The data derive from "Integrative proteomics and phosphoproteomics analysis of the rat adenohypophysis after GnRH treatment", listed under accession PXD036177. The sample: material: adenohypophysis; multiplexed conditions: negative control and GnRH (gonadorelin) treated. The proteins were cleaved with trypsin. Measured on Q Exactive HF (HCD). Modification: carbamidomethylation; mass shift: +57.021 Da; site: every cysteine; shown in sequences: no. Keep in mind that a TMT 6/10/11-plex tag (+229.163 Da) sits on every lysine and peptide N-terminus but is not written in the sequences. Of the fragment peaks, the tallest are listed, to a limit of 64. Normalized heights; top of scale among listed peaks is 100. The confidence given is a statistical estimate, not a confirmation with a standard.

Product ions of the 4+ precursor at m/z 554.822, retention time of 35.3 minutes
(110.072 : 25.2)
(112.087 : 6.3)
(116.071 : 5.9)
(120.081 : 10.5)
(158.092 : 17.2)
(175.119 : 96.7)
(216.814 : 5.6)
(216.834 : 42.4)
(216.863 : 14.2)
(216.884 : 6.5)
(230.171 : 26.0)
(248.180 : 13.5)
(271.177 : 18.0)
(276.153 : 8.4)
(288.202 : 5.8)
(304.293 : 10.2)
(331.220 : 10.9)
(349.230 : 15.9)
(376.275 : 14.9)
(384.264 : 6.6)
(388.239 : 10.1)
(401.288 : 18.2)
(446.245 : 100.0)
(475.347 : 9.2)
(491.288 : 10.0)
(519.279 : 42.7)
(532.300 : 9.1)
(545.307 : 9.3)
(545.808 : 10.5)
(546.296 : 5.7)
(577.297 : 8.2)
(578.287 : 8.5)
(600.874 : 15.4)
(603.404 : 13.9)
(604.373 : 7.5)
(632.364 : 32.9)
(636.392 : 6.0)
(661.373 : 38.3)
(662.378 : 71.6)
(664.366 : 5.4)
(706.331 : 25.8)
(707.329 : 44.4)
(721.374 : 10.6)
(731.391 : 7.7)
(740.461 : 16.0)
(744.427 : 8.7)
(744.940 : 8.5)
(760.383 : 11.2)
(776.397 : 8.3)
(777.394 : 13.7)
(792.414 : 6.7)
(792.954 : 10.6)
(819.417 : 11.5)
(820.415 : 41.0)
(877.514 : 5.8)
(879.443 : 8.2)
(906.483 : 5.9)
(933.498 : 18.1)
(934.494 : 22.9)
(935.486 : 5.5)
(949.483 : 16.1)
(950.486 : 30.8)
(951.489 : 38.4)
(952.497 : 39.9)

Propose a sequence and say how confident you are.
GTMIPSEAPLLHHQVK (confidence 99%)

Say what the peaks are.
- b3, 519.279
- b4, 632.364
- intact tag, 230.171
- Imm-H, 110.072
- y4, 740.461
- y8 2+, 600.874
- y1, 376.275
- y3, 603.404
- y12 2+, 792.954
- b2, 388.239
- a3, 491.288
- y2, 475.347
- y11 2+, 744.427
- a4, 604.373
- y9 2+, 636.392
- y5, 877.514
Probably mixed in: TDMELLR (2+), giving y1 175.119, y2 288.202, y3 401.288, b2 446.245, y5 661.373, b4 706.331, y6 776.397